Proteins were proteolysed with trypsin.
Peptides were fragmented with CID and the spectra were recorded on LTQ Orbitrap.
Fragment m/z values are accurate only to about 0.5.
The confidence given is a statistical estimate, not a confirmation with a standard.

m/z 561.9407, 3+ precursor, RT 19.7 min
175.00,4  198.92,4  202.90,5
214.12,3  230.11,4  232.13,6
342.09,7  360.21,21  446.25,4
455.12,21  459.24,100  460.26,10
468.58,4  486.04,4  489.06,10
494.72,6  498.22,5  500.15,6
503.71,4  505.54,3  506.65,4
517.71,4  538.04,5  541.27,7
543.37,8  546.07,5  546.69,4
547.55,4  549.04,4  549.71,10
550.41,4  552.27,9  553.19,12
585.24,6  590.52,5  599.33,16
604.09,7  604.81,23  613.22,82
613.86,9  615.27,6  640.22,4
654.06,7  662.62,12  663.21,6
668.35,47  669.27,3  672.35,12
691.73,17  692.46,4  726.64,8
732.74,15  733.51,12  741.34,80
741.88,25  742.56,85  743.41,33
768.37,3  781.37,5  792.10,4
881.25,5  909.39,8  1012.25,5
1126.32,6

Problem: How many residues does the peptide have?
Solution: Its length is 16 residues.

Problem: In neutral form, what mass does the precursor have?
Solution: A neutral mass of 1682.800 Da follows from (m/z − 1.00728) × 3.

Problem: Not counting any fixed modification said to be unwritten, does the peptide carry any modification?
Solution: None to report.

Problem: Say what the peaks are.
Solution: 232.13: y_2+ +GR | 360.21: y_3+ +Q | 459.24: y_4+ +V | 672.35: y_6+ +NV | 585.24: y_11++ | 691.73: y_13++ +NV | 741.34: y_14++ +V | 881.25: b_9+ | 506.65: b_10++ +M | 1126.32: b_11+ +N | 613.22: b_12++ +V | 662.62: b_13++ +V | 214.12: y_2-H2O+ | 541.27: y_5-NH3+ | 732.74: y_14-H2O++ or y_14-NH3++ | 460.26: y_4+ isotope

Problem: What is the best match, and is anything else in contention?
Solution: AMVNVHGGDMNVVQGR
Confidence: 99%
Other candidates: n/a

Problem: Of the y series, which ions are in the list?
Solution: y2, y3, y4, y6, y11, y13 and y14.

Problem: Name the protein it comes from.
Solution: Threonine synthase (thrC2, Q9HRU4, Halobacterium salinarum), residues 168 to 183.

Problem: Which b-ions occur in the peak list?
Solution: b9, b10, b11, b12 and b13.